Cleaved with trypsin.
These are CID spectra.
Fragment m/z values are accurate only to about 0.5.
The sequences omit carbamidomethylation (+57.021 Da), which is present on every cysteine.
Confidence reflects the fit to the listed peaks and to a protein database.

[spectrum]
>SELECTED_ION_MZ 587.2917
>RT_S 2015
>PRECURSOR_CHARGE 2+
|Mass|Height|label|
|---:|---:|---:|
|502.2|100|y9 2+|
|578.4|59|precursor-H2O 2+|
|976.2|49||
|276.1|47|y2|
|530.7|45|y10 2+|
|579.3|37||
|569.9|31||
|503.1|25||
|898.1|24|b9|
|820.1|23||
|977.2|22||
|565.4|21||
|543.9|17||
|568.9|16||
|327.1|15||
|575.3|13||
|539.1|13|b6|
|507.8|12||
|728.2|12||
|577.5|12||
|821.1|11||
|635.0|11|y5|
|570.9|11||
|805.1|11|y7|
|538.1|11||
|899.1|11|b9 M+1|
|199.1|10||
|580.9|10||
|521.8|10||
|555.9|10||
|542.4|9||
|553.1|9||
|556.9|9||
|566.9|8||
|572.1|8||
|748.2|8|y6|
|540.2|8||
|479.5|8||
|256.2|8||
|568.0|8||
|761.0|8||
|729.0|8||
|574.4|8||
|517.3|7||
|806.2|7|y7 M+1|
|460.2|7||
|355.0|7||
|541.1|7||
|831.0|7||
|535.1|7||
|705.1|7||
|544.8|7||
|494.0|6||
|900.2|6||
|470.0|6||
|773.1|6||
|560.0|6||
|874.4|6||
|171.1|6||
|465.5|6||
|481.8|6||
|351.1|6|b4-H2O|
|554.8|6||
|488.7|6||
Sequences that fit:
1. IGPTGLEDDTR (high, 99%)
Calculated mass: 1172.5673 Da | Mass error: +1.3 ppm | Cleavages seen: 6 of 10 | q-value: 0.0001 | Neutral mass: 1172.569 Da | Stretches of unproven order: P3-T4, E7-D9, T10-R11